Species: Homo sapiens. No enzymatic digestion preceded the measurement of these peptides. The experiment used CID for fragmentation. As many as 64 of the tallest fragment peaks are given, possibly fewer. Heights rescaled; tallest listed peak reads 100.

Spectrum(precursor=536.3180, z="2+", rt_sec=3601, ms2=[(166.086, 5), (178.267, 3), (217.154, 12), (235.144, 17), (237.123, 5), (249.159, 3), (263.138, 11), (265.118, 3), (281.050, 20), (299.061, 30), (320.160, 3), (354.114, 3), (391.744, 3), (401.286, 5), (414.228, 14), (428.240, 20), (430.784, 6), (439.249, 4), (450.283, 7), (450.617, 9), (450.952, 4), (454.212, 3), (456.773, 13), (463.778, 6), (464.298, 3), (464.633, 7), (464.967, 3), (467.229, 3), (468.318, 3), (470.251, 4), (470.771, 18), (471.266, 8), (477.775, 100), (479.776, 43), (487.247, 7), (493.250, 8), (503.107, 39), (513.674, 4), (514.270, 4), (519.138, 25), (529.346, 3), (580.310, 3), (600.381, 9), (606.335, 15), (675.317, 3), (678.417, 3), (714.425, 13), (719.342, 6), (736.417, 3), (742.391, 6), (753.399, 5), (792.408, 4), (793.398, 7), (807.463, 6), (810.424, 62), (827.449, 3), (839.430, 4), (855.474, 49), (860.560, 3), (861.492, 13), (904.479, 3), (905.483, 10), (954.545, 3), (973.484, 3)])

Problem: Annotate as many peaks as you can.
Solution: 401.286 [y3]; 414.228 [b7²⁺]; 470.771 [b8²⁺]; 471.266 [y8-NH3²⁺]; 479.776 [y8²⁺]; 529.346 [y4]; 600.381 [y5]; 714.425 [y6]; 810.424 [b7-NH3]; 827.449 [b7]; 861.492 [y7]

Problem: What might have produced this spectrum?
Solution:
- LPFNAQRII (prob. 0.99)